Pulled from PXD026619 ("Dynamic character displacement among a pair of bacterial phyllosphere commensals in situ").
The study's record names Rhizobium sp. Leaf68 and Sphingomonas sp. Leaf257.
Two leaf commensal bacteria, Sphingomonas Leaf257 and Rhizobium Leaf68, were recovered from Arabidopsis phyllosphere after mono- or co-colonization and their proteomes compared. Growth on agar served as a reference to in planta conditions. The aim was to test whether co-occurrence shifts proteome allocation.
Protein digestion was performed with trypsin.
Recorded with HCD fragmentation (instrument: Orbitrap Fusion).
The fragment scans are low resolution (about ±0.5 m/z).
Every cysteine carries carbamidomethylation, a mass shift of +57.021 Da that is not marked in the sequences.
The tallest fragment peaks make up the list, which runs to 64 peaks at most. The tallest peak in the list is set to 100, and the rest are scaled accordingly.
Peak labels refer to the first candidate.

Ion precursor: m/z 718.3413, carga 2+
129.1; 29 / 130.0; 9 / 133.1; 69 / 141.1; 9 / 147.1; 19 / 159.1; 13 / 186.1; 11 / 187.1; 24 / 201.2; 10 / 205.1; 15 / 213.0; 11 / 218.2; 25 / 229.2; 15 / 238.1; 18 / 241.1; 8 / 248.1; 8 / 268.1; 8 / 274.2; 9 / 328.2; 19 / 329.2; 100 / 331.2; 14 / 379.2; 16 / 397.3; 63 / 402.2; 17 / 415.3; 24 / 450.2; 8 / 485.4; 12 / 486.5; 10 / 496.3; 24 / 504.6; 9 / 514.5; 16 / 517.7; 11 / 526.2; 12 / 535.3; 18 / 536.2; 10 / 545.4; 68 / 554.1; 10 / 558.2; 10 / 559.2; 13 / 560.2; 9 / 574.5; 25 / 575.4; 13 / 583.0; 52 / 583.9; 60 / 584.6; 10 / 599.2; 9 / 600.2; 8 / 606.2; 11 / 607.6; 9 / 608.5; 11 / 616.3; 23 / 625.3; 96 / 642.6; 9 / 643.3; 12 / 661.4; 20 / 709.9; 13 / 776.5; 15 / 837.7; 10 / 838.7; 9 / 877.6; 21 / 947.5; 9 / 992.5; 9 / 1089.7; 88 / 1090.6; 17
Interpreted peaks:
| m/z | ion |
|---|---|
| 147.1 | y1 +K |
| 218.2 | y2 +A |
| 331.2 | y3 +L |
| 402.2 | y4 +A |
| 574.5 | y6 +TA |
| 661.4 | y7 +S |
| 776.5 | y8 +D |
| 877.6 | y9 +T |
| 992.5 | y10 +D |
| 1089.7 | y11 +P |
| 545.4 | y11^2+ |
| 625.3 | y12^2+ +C |
| 187.1 | b2 +VS |
| 559.2 | b5 +CPD |
| 129.1 | y1-H2O |
| 201.2 | y2-NH3 |
| 329.2 | b3-H2O |
| 159.1 | a2 |
| 1090.6 | y11 13C |
ID: VSCPDTDSTAALAK (99%)
Modified residues: only the fixed ones; Formula: C58H98N16O24S; Intensity explained: 46%; Bonds covered: 11 of 13; Residues whose order the peaks leave open: V1-S2, T9-A10